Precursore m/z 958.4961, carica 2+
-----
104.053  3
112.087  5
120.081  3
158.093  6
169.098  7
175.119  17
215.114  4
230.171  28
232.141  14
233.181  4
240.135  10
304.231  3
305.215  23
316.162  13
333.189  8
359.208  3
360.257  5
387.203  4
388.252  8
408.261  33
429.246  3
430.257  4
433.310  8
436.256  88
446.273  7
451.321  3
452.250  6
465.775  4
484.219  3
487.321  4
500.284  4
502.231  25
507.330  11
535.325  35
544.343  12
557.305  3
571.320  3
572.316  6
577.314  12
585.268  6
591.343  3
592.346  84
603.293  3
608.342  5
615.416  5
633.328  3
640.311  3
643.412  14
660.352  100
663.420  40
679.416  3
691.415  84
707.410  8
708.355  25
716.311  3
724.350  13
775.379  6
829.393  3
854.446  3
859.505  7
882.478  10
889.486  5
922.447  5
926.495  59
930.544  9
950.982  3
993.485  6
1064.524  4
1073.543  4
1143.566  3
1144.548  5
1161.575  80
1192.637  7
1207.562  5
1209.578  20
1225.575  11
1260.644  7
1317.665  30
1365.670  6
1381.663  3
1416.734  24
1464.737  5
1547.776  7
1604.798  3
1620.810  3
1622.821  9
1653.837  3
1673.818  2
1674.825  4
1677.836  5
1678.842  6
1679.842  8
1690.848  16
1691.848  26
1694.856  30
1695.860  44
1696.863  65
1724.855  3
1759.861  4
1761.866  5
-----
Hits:
1. [TMTpro]-MVGVPAAFDM[Oxidation]MLTGR (confidence 0.95)
Precursor error: +4.5 ppm
Intensity explained: 64%
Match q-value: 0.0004
Source protein: Trifunctional enzyme subunit alpha, mitochondrial (Hadha, Q8BMS1)
Protein positions: 191-205
Order not fixed by the main ion series: P5-A6, F8-D9
Peak identities: 660.35 is y6-CH4SO, 436.26 is b1, 691.42 is b4, 592.35 is b3, 1161.58 is y11-CH4SO, 926.50 is precursor-CH4SO++, 663.42 is a4, 535.33 is b2, 408.26 is a1, 1317.67 is y13-CH4SO, 502.23 is internal PAAFD, 1416.73 is y14-CH4SO, 305.22 is intact tag, 175.12 is y1, 232.14 is y2, 724.35 is y6, 316.16 is y3-NH3, 577.31 is y5, 1225.58 is y11, 507.33 is a2, 240.14 is internal PAA, 930.54 is b7, 333.19 is y3, 446.27 is y4, 859.51 is b6, 1192.64 is b9, 1260.64 is y12-CH4SO, 158.09 is y1-NH3, 993.49 is y9-CH4SO, 775.38 is y7-CH4SO, 1207.56 is y11-H2O, 922.45 is y8-CH4SO, 112.09 is R-NH3 immonium, 387.20 is internal PAAF, 1064.52 is y10-CH4SO, 215.11 is y2-NH3, 120.08 is F immonium, 429.25 is y4-NH3, 104.05 is M immonium, 1381.66 is y13

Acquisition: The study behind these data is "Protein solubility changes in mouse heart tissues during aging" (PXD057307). In terms of species, the sample is from Mus musculus. Sample conditions: material: heart tissue; fraction: 40. Proteins were cut into peptides with trypsin. Instrument = Q Exactive HF; fragmentation = HCD.